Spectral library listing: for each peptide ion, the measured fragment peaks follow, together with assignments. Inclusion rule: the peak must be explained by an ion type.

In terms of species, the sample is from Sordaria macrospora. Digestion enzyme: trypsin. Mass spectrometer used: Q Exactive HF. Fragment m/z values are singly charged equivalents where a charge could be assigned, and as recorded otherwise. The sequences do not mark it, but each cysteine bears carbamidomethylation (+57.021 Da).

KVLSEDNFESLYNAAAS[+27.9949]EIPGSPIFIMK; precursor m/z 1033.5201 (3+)
> m/z 242.115 intensiteit 0.02 (internal PGS)
> m/z 278.116 intensiteit 0.03 (internal YN)
> m/z 278.155 intensiteit 0.04 (y2)
> m/z 349.150 intensiteit 0.03 (internal YNA)
> m/z 358.214 intensiteit 0.04 (internal PIF)
> m/z 452.251 intensiteit 0.05 (internal PGSPI)
> m/z 471.299 intensiteit 0.03 (internal PIFI)
> m/z 538.309 intensiteit 0.07 (y4)
> m/z 599.323 intensiteit 0.09 (internal PGSPIF)
> m/z 748.448 intensiteit 0.07 (y6)
> m/z 770.367 intensiteit 0.03 (b13^2)
> m/z 835.476 intensiteit 0.02 (y7)
> m/z 892.501 intensiteit 0.05 (y8)
> m/z 933.469 intensiteit 0.03 (b8)
> m/z 971.543 intensiteit 0.03 (y9-H2O)
> m/z 989.552 intensiteit 1.00 (y9)
> m/z 1062.519 intensiteit 0.06 (b9)
> m/z 1102.646 intensiteit 0.06 (y10)
> m/z 1131.538 intensiteit 0.04 (b10-H2O)
> m/z 1149.549 intensiteit 0.06 (b10)
> m/z 1231.674 intensiteit 0.04 (y11)
> m/z 1244.612 intensiteit 0.05 (b11-H2O)
> m/z 1262.628 intensiteit 0.13 (b11)
> m/z 1328.692 intensiteit 0.02 (y12-H2O)
> m/z 1346.702 intensiteit 0.07 (y12)
> m/z 1407.692 intensiteit 0.02 (b12-H2O)
> m/z 1417.738 intensiteit 0.10 (y13)
> m/z 1425.695 intensiteit 0.08 (b12)
> m/z 1488.771 intensiteit 0.04 (y14)
> m/z 1539.743 intensiteit 0.03 (b13)
> m/z 1593.757 intensiteit 0.04 (b14-NH3)
> m/z 1610.775 intensiteit 0.28 (b14)
> m/z 1663.782 intensiteit 0.05 (b15-H2O)
> m/z 1681.811 intensiteit 0.04 (b15)
> m/z 1735.812 intensiteit 0.02 (b16-NH3)
> m/z 2295.173 intensiteit 0.04 (y21-H2O)
Certainty: 0.90

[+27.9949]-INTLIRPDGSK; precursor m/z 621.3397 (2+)
> m/z 86.097 intensiteit 0.65 (L/I immonium)
> m/z 87.056 intensiteit 0.11 (N immonium)
> m/z 114.092 intensiteit 0.11 (a1)
> m/z 129.103 intensiteit 0.35 (y1-H2O)
> m/z 130.087 intensiteit 0.19 (y1-NH3)
> m/z 147.113 intensiteit 0.30 (y1)
> m/z 228.135 intensiteit 0.07 (a2)
> m/z 234.146 intensiteit 0.06 (y2)
> m/z 239.102 intensiteit 0.07 (b2-NH3)
> m/z 256.130 intensiteit 0.21 (b2)
> m/z 291.167 intensiteit 0.29 (y3)
> m/z 329.183 intensiteit 0.12 (a3)
> m/z 339.167 intensiteit 0.29 (b3-H2O)
> m/z 357.178 intensiteit 0.25 (b3)
> m/z 503.248 intensiteit 0.12 (y5)
> m/z 641.337 intensiteit 0.09 (y6-H2O)
> m/z 659.351 intensiteit 0.25 (y6)
> m/z 739.450 intensiteit 0.11 (b6)
> m/z 754.418 intensiteit 0.09 (y7-H2O)
> m/z 772.435 intensiteit 0.37 (y7)
> m/z 885.519 intensiteit 0.30 (y8)
> m/z 951.531 intensiteit 0.21 (b8)
> m/z 986.566 intensiteit 0.23 (y9)
> m/z 1100.610 intensiteit 0.08 (y10)
> m/z 1241.689 intensiteit 1.00 (precursor)
Certainty: 0.85